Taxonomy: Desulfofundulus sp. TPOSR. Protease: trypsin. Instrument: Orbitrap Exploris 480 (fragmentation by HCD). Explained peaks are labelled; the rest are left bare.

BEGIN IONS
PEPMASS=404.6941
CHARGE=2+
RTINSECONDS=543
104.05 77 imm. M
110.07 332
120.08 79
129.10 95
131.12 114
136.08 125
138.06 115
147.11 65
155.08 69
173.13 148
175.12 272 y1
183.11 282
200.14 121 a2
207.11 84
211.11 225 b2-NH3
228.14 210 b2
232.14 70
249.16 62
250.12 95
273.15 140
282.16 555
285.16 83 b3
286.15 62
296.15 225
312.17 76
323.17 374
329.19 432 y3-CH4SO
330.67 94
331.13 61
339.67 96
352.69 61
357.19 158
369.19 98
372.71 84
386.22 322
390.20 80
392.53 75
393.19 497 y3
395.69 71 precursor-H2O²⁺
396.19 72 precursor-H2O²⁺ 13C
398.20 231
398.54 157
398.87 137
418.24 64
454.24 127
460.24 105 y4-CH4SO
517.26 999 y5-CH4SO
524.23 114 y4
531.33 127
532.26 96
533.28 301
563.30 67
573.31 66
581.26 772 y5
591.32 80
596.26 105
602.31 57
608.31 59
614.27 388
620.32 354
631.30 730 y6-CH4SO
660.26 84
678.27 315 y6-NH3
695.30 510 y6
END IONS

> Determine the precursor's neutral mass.
807.374 Da, the result of (m/z minus 1.00728) times 2.

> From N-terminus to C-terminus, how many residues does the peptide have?
Number of residues: 7.

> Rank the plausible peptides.
LNGMAM[+15.9949]R (prob. 0.98)

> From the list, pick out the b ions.
b2 and b3.

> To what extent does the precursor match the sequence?
The calculated m/z comes out at 404.6938, for an error of +0.6 ppm.